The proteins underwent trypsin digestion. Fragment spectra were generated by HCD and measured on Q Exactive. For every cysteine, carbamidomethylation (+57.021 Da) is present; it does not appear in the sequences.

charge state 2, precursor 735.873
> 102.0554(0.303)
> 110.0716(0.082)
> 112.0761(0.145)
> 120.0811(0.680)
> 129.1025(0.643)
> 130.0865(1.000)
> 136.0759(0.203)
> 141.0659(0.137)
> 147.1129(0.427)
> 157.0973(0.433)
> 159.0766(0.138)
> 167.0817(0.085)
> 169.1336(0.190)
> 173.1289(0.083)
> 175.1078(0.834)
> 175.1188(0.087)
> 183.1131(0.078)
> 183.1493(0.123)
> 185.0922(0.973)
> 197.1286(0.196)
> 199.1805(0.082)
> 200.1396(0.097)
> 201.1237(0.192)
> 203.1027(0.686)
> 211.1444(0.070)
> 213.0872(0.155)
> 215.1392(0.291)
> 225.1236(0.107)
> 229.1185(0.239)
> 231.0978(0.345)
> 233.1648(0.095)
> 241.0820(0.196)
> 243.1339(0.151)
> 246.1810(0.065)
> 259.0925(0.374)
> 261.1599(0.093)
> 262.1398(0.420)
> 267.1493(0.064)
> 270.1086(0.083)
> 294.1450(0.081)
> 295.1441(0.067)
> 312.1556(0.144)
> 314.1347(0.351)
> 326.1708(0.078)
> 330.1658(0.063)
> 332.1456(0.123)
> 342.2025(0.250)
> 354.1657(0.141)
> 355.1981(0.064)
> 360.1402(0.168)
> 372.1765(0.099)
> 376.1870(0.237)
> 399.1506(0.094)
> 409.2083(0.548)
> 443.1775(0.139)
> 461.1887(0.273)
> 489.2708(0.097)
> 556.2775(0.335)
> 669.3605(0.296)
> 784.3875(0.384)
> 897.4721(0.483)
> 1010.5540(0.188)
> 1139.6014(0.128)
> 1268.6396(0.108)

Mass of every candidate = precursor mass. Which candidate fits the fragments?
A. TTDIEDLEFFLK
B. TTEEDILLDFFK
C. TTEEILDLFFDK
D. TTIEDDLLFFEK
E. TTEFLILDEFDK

C

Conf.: very high
Ions assigned: 147.1129 -> y1; 262.1398 -> y2; 409.2083 -> y3; 556.2775 -> y4; 669.3605 -> y5; 784.3875 -> y6; 897.4721 -> y7; 1010.5540 -> y8; 1139.6014 -> y9; 1268.6396 -> y10; 203.1027 -> b2; 332.1456 -> b3; 461.1887 -> b4; 129.1025 -> y1-H2O; 130.0865 -> y1-NH3; 185.0922 -> b2-H2O; 314.1347 -> b3-H2O; 443.1775 -> b4-H2O; 175.1078 -> a2; 201.1237 -> internal LD-CO; 213.0872 -> internal TE-H2O; 215.1392 -> internal EI-CO; 225.1236 -> internal EI-H2O; 229.1185 -> internal LD; 231.0978 -> internal TE; 233.1648 -> internal LF-CO; 241.0820 -> internal EE-H2O; 243.1339 -> internal EI; 259.0925 -> internal EE; 261.1599 -> internal LF; 267.1493 -> internal FF-CO; 295.1441 -> internal FF; 342.2025 -> internal ILD; 354.1657 -> internal EEI-H2O; 360.1402 -> internal TEE; 372.1765 -> internal EEI; 376.1870 -> internal DLF; 489.2708 -> internal LDLF; 102.0554 -> Imm-E; 120.0811 -> Imm-F